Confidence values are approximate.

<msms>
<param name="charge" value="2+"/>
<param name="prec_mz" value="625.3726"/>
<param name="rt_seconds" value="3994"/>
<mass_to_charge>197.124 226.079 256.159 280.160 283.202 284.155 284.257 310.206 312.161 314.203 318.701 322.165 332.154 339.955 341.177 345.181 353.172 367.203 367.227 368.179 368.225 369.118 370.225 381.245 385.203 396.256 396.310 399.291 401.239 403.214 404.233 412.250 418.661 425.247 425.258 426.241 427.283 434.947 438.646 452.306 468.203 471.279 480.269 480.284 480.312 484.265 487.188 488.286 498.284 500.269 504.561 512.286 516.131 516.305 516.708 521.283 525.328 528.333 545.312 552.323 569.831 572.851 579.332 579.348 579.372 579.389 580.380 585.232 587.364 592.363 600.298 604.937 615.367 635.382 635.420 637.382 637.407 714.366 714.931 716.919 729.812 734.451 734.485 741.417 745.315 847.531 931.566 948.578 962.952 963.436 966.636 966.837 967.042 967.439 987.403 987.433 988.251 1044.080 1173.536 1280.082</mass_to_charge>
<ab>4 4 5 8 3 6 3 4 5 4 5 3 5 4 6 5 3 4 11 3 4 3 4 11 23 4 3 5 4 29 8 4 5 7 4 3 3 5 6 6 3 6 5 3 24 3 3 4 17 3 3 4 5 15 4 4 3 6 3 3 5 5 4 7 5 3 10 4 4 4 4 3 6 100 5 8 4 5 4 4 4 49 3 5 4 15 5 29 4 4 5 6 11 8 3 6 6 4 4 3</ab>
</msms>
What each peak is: 312.16 y3 +GVH, 425.25 y4 +L, 635.38 y6 +PL, 734.45 y7 +V, 847.53 y8 +L, 948.58 y9 +T, 403.21 b4, 516.31 b5 +L, 615.37 b6 +V, 572.85 y11-H2O²⁺, 284.16 b3-H2O, 385.20 b4-H2O, 498.28 b5-H2O, 314.20 TLV internal, 381.25 PLLG internal, 480.31 PLLGV internal
Peptide call: STLTLVPLLGVH
Confidence in the match: 0.99
Lower-ranked matches: none close
Formula: C58H100N14O16
Calculated monoisotopic mass: 1248.7442 Da

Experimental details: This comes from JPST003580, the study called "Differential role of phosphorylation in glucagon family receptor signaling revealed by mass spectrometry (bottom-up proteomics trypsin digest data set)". Species of origin: Homo sapiens. Sample conditions: strain: FreeStyle 293-F; material: cells; treatment: vehicle (DMSO); time: 10 min. Digestion was done with trypsin.